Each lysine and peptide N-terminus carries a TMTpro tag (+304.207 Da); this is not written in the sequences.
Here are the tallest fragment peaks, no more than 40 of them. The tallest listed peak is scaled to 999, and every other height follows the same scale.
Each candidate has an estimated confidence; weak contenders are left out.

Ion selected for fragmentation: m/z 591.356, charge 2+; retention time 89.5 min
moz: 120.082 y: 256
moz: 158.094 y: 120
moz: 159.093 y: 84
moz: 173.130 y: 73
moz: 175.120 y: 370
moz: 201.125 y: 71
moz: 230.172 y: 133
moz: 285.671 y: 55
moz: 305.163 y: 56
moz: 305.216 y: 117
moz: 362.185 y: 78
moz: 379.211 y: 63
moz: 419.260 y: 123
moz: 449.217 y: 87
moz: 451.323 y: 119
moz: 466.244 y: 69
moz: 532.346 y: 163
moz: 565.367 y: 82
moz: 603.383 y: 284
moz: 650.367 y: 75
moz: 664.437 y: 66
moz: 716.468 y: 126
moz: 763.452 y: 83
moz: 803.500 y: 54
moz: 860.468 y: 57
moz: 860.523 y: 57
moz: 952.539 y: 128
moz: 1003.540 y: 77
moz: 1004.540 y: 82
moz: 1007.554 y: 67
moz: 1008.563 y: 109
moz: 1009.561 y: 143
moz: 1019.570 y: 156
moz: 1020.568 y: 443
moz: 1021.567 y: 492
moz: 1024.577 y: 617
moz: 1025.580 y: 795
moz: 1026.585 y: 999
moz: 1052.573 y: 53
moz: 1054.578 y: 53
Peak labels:
175.120 y1 +R
379.211 y3 +GF
466.244 y4 +S
650.367 y6 +AL
763.452 y7 +L
419.260 b1 +N
532.346 b2 +L
603.383 b3 +A
716.468 b4 +L
803.500 b5 +S
860.523 b6 +G
158.094 y1-NH3
305.163 y2-NH3
362.185 y3-NH3
449.217 y4-NH3
120.082 imm F
305.216 intact tag
Possible sequences:
  NLALSGFR - 99%
PTMs: only the fixed ones; Molecular formula: C47[13C]7H89N13[15N]2O14; Theoretical neutral mass: 1180.6889 Da; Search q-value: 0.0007; Source protein: NEDD8-activating enzyme E1 catalytic subunit (Uba3, Q8C878); Measured neutral mass: 1180.697 Da; Order not shown by the fragments: none

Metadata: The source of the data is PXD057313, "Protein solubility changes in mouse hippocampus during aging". Organism: Mus musculus. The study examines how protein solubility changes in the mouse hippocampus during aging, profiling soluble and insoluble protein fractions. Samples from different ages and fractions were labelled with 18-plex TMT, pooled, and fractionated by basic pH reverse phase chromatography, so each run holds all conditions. Sample details: run type: fraction series; material: hippocampus; fraction: 8. Enzymatic digestion was performed using trypsin. Which instrument and fragmentation? Orbitrap Exploris 480 and HCD.